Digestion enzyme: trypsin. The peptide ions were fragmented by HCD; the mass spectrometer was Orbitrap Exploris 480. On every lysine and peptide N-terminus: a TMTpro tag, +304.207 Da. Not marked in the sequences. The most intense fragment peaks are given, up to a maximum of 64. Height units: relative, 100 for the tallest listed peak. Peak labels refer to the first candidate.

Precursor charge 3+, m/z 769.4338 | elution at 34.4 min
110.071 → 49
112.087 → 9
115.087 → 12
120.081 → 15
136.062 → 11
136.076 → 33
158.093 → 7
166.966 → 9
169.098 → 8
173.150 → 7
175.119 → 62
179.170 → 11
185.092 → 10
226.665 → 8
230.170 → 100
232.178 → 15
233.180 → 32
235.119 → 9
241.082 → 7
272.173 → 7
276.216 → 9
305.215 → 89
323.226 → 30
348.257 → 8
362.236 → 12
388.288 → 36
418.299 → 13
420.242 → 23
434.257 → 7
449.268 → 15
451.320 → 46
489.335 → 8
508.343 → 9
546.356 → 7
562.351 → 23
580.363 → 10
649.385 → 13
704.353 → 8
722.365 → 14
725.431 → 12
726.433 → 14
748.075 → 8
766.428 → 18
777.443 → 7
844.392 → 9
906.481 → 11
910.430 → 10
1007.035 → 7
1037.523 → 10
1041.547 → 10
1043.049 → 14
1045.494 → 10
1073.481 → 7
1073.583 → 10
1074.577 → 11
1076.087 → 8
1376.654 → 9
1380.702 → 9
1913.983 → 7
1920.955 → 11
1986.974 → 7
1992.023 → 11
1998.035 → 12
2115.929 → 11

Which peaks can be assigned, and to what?
305.215 whole tag, 362.236 b1, 449.268 b2, 451.320 y1, 562.351 b3, 580.363 y2, 649.385 b4, 766.428 y4, 777.443 b5, 906.481 b6, 1037.523 b7

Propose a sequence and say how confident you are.
GSLSQEMAKGEEK
Confidence: confident

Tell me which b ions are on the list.
b1, b2, b3, b4, b5, b6 and b7.

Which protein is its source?
Biorientation of chromosomes in cell division protein 1-like 1 (BOD1L1, Q8NFC6), residues 1076 to 1088.